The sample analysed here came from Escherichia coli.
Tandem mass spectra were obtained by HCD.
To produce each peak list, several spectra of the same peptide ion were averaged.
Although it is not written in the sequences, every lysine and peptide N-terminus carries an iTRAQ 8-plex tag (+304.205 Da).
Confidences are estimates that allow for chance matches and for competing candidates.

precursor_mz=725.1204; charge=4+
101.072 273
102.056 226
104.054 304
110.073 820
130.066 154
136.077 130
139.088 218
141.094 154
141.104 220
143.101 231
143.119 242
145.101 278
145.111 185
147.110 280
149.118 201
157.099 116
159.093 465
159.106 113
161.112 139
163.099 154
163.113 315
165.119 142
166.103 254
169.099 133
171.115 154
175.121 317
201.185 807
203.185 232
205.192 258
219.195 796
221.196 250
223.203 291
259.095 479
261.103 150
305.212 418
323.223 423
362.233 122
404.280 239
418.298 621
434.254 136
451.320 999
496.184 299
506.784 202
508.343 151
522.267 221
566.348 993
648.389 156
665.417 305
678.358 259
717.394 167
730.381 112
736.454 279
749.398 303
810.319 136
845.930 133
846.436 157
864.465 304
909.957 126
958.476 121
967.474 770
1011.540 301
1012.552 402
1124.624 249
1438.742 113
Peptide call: ITESEFLWQHN[+0.9840]QDPMAVDK
Confidence: 99%
Also possible: none in contention
Modified residues: deamidation on N11
Protein match: Transaldolase B (talB, P0A870)
Protein positions: 276-294
Taxon: Escherichia coli
Order not fixed by the main ion series: T2-E3, S4-E5, W8-Q9, H10-N11
Labelled peaks:
101.07 → imm Q
102.06 → imm E
104.05 → imm M
110.07 → imm H
143.12 → int. AV-CO
159.09 → imm W
171.12 → int. AV
305.21 → whole tag
418.30 → b1
434.25 → y5^2
451.32 → y1
496.18 → int. HN[+0.9840]QD
566.35 → y2
648.39 → b3
665.42 → y3
736.45 → y4
845.93 → b11^2
846.44 → b11^2+i
864.47 → b5
909.96 → b12^2
958.48 → b13-H2O^2
967.47 → b13^2
1011.54 → b6
1124.62 → b7
1438.74 → b9